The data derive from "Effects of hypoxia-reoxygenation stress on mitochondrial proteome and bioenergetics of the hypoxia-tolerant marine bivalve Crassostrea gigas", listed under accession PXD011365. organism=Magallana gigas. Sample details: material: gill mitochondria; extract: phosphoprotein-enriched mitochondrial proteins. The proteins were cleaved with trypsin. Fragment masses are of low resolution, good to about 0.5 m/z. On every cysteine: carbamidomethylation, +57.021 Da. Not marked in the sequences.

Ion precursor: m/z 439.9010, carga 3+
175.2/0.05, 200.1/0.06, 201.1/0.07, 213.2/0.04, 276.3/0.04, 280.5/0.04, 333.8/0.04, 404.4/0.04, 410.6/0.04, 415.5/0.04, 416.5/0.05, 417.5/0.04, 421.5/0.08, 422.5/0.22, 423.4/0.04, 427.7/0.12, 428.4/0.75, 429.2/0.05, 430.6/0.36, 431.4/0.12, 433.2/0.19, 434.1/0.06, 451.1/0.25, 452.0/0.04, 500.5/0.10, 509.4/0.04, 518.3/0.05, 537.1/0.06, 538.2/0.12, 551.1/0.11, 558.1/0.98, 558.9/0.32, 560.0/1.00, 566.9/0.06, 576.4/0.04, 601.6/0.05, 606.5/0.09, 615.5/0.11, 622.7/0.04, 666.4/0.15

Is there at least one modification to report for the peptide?
The answer is no.

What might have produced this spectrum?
{"AQTEKLELEEK": "probable, 90%"}

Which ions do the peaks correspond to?
200.1 = b2 | 276.3 = y2 | 509.4 = y8 2+ | 518.3 = y4 | 551.1 = y9-H2O 2+ | 558.1 = b5 | 560.0 = y9 2+